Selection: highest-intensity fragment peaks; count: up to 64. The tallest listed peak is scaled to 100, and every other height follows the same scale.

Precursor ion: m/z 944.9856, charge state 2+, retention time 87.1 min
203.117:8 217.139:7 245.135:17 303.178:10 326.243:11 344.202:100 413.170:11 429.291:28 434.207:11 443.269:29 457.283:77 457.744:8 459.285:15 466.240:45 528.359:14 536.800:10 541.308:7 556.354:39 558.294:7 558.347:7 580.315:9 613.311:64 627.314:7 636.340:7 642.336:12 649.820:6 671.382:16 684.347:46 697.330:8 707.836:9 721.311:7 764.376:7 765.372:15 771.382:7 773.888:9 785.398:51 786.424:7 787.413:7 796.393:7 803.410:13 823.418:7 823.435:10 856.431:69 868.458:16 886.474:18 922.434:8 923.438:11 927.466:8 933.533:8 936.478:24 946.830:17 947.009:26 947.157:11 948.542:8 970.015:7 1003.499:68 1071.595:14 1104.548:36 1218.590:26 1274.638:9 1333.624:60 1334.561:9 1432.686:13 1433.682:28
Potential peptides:
1. IMVLVDNTFATAYFQR (very high, 98%)
Mods: none | Molecular formula: C87H133N21O24S | Calculated mass: 1887.9553 Da | Precursor mass error: +0.7 ppm | Matched intensity: 67% | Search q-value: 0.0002
Peak labels: 303.18 = y2 | 613.31 = y4 | 684.35 = y5 | 785.40 = y6 | 856.43 = y7 | 1003.50 = y8 | 1104.55 = y9 | 1218.59 = y10 | 1333.62 = y11 | 1432.69 = y12 | 245.14 = b2 | 344.20 = b3 | 457.28 = b4 | 556.35 = b5 | 671.38 = b6 | 886.47 = b8 | 707.84 = y12-H2O^2+ | 764.38 = y13-H2O^2+ | 868.46 = b8-H2O | 217.14 = a2 | 429.29 = a4 | 528.36 = a5 | 936.48 = p-NH3^2+ | 434.21 = internal-NTFA | 443.27 = internal-MVLV

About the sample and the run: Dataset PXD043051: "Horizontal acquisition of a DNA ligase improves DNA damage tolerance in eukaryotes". Species sampled: Adineta vaga. Experimental condition: material: whole animal soluble protein extract. Protease for the digest: trypsin. Spectra from timsTOF Pro.